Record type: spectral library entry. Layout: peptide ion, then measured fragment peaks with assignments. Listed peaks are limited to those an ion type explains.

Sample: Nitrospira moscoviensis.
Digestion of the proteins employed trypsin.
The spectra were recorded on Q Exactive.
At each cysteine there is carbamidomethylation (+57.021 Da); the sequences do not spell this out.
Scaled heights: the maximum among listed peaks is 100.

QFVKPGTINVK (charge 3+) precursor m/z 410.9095
86.097 ... 99% "imm L/I";
101.071 ... 13% "a1";
120.080 ... 37% "imm F";
129.102 ... 100% "y1-18";
130.086 ... 14% "y1-17";
147.112 ... 25% "y1";
246.180 ... 7% "y2";
248.141 ... 5% "a2";
258.123 ... 10% "b2-18";
357.189 ... 5% "b3-18";
360.221 ... 8% "y3";
364.715 ... 8% "y7^2";
428.764 ... 6% "y8^2";
631.370 ... 5% "y6";
728.421 ... 15% "y7"
How sure: 0.99

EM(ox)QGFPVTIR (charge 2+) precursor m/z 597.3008
84.044 ... 18% "imm E-18";
86.097 ... 77% "imm L/I";
101.071 ... 27% "imm Q";
102.055 ... 9% "a1";
104.053 ... 6% "imm M";
120.080 ... 54% "imm F";
158.091 ... 6% "y1-17";
169.133 ... 10% "internal-PV-28";
175.118 ... 35% "y1";
186.088 ... 11% "internal-QG";
187.143 ... 13% "internal-TI-28";
197.127 ... 17% "internal-PV";
213.087 ... 10% "b2-64";
215.138 ... 10% "internal-TI";
259.073 ... 33% "b2-18";
276.101 ... 10% "internal-M(ox)Q";
277.083 ... 12% "b2";
288.201 ... 7% "y2";
293.189 ... 7% "y5^2";
387.130 ... 16% "b3-18";
389.247 ... 19% "y3";
444.153 ... 32% "b4-18";
585.369 ... 100% "y5";
732.436 ... 14% "y6";
772.424 ... 10% "y7-17";
789.456 ... 39% "y7";
900.483 ... 13% "y8-17";
917.507 ... 28% "y8"
How sure: 0.99

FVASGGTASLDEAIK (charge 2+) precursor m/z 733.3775
120.080 ... 78% "imm F";
129.102 ... 7% "y1-18";
130.085 ... 6% "y1-17";
147.112 ... 11% "y1";
171.113 ... 7% "internal-VA";
201.123 ... 4% "internal-SL";
219.148 ... 100% "a2";
247.142 ... 54% "b2";
260.195 ... 7% "y2";
316.112 ... 6% "internal-DEA";
318.179 ... 8% "b3";
331.231 ... 5% "y3";
460.273 ... 11% "y4";
575.300 ... 9% "y5";
947.490 ... 7% "y9"
How sure: 0.99

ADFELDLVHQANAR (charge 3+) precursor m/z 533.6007
112.086 ... 5% "imm R-17";
120.080 ... 100% "imm F";
158.091 ... 7% "y1-17";
159.075 ... 16% "a2";
175.118 ... 23% "y1";
187.070 ... 17% "b2";
246.154 ... 11% "y2";
342.200 ... 5% "internal-LDL";
348.678 ... 23% "y6^2";
358.158 ... 8% "internal-ELD";
360.197 ... 6% "y3";
398.215 ... 9% "y7^2";
431.236 ... 12% "y4";
454.755 ... 6% "y8^2";
512.270 ... 9% "y9^2";
559.294 ... 28% "y5";
568.811 ... 9% "y10^2";
569.311 ... 10% "y10^2 M+1";
624.320 ... 6% "y11-18^2";
696.350 ... 40% "y6";
795.412 ... 16% "y7";
908.492 ... 6% "y8";
1023.527 ... 7% "y9"
How sure: 0.99